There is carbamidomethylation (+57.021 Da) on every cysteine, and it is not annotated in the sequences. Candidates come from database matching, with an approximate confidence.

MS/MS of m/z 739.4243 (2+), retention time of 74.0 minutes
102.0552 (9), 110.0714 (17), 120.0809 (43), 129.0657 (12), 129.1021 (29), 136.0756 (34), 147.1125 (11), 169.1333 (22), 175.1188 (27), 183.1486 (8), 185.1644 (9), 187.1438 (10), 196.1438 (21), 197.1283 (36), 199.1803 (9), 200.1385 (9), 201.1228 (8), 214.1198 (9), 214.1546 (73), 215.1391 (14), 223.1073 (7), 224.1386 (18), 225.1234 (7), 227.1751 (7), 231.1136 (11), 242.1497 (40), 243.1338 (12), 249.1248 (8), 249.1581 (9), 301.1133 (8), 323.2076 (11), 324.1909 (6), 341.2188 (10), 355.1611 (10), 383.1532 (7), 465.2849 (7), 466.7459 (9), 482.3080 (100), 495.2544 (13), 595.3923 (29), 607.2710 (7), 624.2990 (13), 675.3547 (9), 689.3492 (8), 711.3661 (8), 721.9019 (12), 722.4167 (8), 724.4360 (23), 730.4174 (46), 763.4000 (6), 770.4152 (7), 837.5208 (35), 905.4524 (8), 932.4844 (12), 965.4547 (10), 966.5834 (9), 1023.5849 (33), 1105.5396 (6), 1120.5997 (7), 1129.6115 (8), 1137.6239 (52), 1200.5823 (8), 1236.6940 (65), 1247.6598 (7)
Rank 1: QIVNGELELPPLR (confidence 0.99)
Mods: none; Elemental formula: C66H112N18O20; Calculated mass: 1476.8300 Da; Precursor error: +2.7 ppm; Intensity explained: 58%; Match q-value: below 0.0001; Source protein: PRA1 family protein (100113540, A0A7M7G2N0); Stretches of unproven order: Q1-I2, G5-E6, P10-L12
Annotation: imm E = 102.0552, y_1 = 175.1188, int(VN) = 214.1198, a_2 = 214.1546, int(EL-CO) = 215.1391, b_2-H2O = 224.1386, b_2-NH3 = 225.1234, b_2 = 242.1497, int(EL) = 243.1338, int(NGE) = 301.1133, b_3-H2O = 323.2076, b_3-NH3 = 324.1909, b_3 = 341.2188, y_4-NH3 = 465.2849, y_4 = 482.3080, b_5-NH3 = 495.2544, y_5 = 595.3923, b_6-NH3 = 624.2990, y_6 = 724.4360, p-H2O²⁺ = 730.4174, y_7 = 837.5208, y_9 = 1023.5849, y_10-NH3 = 1120.5997, y_10 = 1137.6239, y_11 = 1236.6940

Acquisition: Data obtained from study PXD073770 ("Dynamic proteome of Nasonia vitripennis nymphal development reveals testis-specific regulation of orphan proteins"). Sample source (organism): Nasonia vitripennis. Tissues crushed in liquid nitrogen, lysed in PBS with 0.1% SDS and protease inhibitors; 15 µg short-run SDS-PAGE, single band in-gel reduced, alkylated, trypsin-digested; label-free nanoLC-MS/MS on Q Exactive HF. Protease: trypsin. Spectrometer: Q Exactive HF.